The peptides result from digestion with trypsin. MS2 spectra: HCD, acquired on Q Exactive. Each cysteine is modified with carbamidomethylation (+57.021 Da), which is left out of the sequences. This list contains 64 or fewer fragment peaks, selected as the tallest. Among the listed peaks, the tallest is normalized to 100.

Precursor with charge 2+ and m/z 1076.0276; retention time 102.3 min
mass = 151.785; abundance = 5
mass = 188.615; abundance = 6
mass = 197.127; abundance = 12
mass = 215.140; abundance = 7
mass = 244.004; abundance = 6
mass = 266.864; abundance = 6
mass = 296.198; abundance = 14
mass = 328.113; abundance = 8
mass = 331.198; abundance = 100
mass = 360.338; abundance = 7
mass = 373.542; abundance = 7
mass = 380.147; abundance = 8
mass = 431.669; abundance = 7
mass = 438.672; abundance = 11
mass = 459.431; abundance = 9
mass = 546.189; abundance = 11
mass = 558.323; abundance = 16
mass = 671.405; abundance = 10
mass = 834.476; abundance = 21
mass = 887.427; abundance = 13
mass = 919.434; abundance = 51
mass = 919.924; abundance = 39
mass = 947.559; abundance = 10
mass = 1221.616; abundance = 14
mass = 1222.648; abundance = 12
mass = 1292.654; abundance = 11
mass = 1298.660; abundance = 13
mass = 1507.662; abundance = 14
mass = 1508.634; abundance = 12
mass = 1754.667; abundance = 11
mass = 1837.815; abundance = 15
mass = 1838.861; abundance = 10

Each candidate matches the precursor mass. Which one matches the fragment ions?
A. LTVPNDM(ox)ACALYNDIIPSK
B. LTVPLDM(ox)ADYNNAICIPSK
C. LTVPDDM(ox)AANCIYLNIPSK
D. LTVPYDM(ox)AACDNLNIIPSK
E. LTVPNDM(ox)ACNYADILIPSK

Option: C; peptide: LTVPDDM(ox)AANCIYLNIPSK. Matched fragment ions of the b and y series: 4 for A, 4 for B, 10 for C, 5 for D and 4 for E.

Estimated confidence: confident
Labelled peaks:
- 331.198: y(3)
- 919.434: y(16)++
- 834.476: y(7)
- 558.323: y(5)
- 1837.815: y(16)
- 1221.616: y(10)
- 296.198: b(3)-H2O
- 887.427: y(16)-CH4SO++
- 197.127: b(2)-H2O
- 1292.654: y(11)
- 546.189: internal PDDM(ox)A
- 947.559: y(8)
- 671.405: y(6)
- 328.113: internal PDD
- 215.140: b(2)